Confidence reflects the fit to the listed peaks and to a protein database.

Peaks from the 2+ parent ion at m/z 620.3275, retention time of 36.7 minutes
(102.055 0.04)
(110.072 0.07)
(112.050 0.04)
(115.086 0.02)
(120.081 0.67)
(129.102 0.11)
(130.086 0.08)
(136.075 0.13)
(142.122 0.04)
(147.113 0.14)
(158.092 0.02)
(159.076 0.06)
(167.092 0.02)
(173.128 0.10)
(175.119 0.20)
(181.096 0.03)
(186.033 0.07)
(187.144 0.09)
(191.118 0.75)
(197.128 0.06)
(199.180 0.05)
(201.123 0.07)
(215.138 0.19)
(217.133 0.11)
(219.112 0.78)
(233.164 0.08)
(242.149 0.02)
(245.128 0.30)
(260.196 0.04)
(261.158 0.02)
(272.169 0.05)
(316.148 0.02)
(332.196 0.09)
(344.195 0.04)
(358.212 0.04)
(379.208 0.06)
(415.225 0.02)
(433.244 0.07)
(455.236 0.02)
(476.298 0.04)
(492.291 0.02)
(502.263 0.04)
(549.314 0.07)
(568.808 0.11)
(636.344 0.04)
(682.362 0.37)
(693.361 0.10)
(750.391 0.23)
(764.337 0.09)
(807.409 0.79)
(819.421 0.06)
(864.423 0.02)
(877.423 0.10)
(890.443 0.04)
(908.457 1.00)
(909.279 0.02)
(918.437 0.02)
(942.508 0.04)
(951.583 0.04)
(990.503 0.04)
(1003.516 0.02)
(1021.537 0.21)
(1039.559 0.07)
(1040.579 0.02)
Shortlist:
* AFITGGGSGIGFR [0.99]
Formula: C56H86N16O16; Calculated mass: 1238.6408 Da; Error: -0.3 ppm; Explained intensity: 68%; Bond coverage: 10 of 12; From protein: Peroxisomal 2,4-dienoyl-CoA reductase [(3E)-enoyl-CoA-producing] (DECR2, Q9NUI1); Order not shown by the fragments: A1-F2, G11-F12
Matched peaks: y1 175.119 | y3 379.208 | y4 492.291 | y5 549.314 | y6 636.344 | y7 693.361 | y8 750.391 | y9 807.409 | y10 908.457 | y11 1021.537 | b2 219.112 | b3 332.196 | b4 433.244 | y1-NH3 158.092 | y10-H2O 890.443 | y11-H2O 2+ 502.263 | a2 191.118 | internal-TG 159.076 | internal-IT-CO 187.144 | internal-IT-H2O 197.128 | internal-IT 215.138 | internal-FI-CO 233.164 | internal-FI 261.158 | F immonium 120.081

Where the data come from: Sample from Homo sapiens. Experimental condition: run type: fraction series; strain: HCCLM3; material: cells; health: hepatocellular carcinoma; method: Q Exactive, data-dependent LC-MS/MS. Fragmentation type: HCD.